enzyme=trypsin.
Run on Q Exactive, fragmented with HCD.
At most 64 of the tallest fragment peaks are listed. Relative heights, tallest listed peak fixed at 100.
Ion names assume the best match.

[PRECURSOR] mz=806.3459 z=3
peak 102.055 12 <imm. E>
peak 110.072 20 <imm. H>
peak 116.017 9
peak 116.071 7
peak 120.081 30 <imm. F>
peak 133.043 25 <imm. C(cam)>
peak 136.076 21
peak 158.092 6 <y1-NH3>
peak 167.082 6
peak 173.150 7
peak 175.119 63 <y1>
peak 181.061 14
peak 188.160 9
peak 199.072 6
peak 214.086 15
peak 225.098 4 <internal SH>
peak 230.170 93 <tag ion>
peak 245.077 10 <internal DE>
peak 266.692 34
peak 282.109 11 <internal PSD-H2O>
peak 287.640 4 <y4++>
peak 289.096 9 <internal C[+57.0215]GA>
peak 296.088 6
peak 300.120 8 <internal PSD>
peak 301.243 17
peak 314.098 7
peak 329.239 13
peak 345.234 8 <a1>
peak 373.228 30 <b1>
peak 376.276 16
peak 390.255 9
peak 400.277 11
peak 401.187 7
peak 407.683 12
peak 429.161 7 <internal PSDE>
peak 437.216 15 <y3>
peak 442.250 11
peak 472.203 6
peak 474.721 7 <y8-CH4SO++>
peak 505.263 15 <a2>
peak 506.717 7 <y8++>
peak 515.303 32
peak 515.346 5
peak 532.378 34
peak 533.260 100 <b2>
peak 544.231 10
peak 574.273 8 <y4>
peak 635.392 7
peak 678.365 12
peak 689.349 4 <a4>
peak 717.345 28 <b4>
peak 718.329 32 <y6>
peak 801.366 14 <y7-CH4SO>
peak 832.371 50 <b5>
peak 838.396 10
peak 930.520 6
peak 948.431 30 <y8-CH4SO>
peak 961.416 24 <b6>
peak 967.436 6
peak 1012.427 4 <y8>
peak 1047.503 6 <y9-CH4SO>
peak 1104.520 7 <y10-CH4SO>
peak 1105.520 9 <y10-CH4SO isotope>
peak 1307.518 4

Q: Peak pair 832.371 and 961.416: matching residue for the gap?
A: A residue mass of 129.043, that of glutamate (E), matches the observed gap of 129.045.

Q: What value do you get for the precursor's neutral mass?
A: Taking the proton mass 1.00728 off the m/z and then multiplying by 3 gives 2416.016 Da.

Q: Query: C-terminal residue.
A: Arginine [R].

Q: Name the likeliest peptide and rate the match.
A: {"[+229.1629]-E[+14.0157]C[+57.0215]PSDEC[+57.0215]GAGVFM[+15.9949]GSHFDR": 0.90}

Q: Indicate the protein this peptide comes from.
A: Ubiquitin-ribosomal protein eS31 fusion protein (Rps27a, P62983), residues 120 to 138.